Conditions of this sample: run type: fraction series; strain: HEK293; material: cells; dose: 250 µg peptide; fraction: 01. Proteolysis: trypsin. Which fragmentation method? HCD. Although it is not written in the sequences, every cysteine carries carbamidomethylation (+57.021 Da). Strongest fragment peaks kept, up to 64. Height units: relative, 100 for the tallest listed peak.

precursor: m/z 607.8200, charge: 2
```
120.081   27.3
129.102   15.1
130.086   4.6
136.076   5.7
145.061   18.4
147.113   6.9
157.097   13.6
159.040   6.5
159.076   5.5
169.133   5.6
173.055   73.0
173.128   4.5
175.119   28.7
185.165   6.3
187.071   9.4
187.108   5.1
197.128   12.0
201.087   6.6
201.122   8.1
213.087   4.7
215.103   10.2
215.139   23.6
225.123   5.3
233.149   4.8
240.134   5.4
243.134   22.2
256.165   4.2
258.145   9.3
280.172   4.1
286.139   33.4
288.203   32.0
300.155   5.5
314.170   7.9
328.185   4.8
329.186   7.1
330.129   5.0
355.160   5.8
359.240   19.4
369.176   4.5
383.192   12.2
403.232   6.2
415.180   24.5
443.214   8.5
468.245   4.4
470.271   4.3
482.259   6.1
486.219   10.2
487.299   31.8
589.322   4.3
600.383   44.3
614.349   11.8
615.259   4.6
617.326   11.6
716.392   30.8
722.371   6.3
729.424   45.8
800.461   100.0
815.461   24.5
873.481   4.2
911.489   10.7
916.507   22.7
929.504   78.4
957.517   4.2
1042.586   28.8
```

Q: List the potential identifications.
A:
1) (carb)-EIEAEIQALR	very high, 99%

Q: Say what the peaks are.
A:
y1 175.119
y2 288.203
y3 359.240
y4 487.299
y5 600.383
y6 729.424
y7 800.461
y8 929.504
y9 1042.586
b1 173.055
b2 286.139
b3 415.180
b4 486.219
b5 615.259
y4-NH3 470.271
y8-H2O 911.489
a1 145.061
a2 258.145
int. EA 201.087
int. IE-CO 215.139
int. IE-H2O 225.123
int. IE 243.134
int. IEA 314.170
int. EAE 330.129
int. IEAE 443.214

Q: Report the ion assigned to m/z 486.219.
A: m/z 486.219 is identified as b4, representing the first 4 residues (EIEA), charge 1+.

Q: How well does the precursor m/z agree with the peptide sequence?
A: Calculated m/z: 607.8224; error: -4.0 ppm.